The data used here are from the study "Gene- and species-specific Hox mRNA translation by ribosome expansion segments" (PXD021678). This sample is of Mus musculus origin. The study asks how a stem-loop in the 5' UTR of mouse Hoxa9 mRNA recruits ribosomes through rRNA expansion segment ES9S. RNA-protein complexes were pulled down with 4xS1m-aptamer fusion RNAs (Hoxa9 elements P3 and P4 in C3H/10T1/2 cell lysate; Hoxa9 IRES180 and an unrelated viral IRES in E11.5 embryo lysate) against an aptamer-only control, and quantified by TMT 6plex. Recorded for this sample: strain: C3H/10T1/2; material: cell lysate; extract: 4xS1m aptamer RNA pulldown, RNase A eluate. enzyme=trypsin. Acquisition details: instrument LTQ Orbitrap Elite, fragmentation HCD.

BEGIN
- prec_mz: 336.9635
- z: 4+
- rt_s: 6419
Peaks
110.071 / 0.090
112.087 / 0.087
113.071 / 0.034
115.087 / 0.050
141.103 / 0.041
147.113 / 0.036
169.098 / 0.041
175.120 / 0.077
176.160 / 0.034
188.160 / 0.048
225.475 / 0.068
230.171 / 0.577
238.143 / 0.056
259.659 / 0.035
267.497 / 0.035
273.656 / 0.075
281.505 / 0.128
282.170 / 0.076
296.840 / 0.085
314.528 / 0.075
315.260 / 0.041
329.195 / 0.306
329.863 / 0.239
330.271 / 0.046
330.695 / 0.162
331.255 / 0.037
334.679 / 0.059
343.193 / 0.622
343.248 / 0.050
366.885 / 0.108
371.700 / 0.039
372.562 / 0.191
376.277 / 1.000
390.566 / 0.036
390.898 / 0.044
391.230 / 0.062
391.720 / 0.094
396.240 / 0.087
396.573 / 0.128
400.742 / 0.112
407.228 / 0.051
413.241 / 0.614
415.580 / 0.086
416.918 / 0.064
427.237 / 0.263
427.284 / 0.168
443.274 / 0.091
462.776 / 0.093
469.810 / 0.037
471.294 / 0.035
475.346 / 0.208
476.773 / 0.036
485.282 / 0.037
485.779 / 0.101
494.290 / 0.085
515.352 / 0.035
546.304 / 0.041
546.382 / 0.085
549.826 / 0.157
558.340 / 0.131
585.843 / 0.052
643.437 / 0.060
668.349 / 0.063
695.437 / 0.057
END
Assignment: [TMT6plex]-C[Carbamidomethyl]RRPAVK[TMT6plex] [very strong, 99%]
PTMs: a TMT 6/10/11-plex tag on the N-terminus, carbamidomethylation on C1 and a TMT 6/10/11-plex tag on K7 | Theoretical neutral mass: 1343.8226 Da | Precursor mass error: +1.7 ppm | Explained intensity: 42% | Protein match: Large ribosomal subunit protein eL20 (Rpl18a, P62717) | Organism: Mus musculus | Precursor neutral mass: 1343.825 Da | Stretches of unproven order: C1-R2
What each peak is:
ion	m/z
y1	376.277
y2	475.346
y3	546.382
y4	643.437
b2	546.304
b2++	273.656
b6++	485.282
y6-NH3++	469.810
b3-NH3++	343.193
b4-H2O++	391.230
b4-NH3++	391.720
b5-NH3++	427.237
b6-NH3++	476.773
Imm-R-NH3	112.087
intact tag	230.171